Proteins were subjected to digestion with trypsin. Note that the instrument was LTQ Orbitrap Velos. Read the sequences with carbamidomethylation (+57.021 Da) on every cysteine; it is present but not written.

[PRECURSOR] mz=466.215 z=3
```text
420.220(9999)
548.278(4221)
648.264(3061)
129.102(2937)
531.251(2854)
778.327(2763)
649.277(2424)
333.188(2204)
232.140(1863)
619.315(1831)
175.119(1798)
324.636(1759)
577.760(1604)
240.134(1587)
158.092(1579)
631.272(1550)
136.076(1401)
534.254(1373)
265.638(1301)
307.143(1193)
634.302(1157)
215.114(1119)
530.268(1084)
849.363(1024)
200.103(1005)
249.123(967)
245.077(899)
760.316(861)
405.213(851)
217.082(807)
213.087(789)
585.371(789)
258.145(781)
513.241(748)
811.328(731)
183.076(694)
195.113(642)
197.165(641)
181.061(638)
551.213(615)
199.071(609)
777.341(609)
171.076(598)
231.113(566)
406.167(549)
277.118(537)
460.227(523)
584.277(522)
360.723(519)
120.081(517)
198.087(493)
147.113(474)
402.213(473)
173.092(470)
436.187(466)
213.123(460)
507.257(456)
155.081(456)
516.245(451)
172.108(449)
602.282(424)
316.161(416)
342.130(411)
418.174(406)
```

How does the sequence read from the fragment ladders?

Since the precursor at m/z 466.215 has charge 3+, its neutral mass is 1395.623 Da.

The y ions, taken from the C-terminus, build up from water plus a proton (19.018):
y1 175.119: +156.101 = R
y2 232.140: +57.021 = G
y3 333.188: +101.048 = T
y4 420.220: +87.032 = S
y5 548.278: +128.058 = Q
y6 619.315: +71.037 = A
Gap from the last y ion to MH+: 777.32 = an unresolved gap

The b series is read from the N-terminus and starts from a proton (1.007):
b2 258.145: +257.138 = possibly E + K, or R + T (order not shown)
b3 405.213: +147.068 = F
b4 534.254: +129.041 = E
b5 649.277: +115.023 = perhaps D
b6 778.327: +129.050 = E
b7 849.363: +71.036 = A

Sequence with mass gaps: [257.138 Da]FE[115.023 Da]EAQSTGR.

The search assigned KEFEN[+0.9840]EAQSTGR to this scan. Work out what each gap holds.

257.138 Da is KE, whose residues add up to 257.138.
115.023 Da is N[+0.9840], whose residues add up to 115.027.
Its calculated mass is 1395.627 Da, and the precursor gives 1395.623.

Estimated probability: 0.98
Assigned peaks: 420.220 (y4), 548.278 (y5), 531.251 (y5-17), 778.327 (b6), 649.277 (b5), 333.188 (y3), 232.140 (y2), 619.315 (y6), 175.119 (y1), 240.134 (b2-18), 158.092 (y1-17), 631.272 (b5-18), 534.254 (b4), 265.638 (y5-18^2+), 215.114 (y2-17), 530.268 (y5-18), 849.363 (b7), 200.103 (int(AQ)), 249.123 (int(EF-28)), 245.077 (int(EN[+0.9840])), 760.316 (b6-18), 405.213 (b3), 217.082 (int(EN[+0.9840]-28)), 258.145 (b2), 277.118 (int(EF)), 120.081 (immonium F), 402.213 (y4-18), 516.245 (b4-18), 172.108 (int(AQ-28)), 316.161 (y3-17)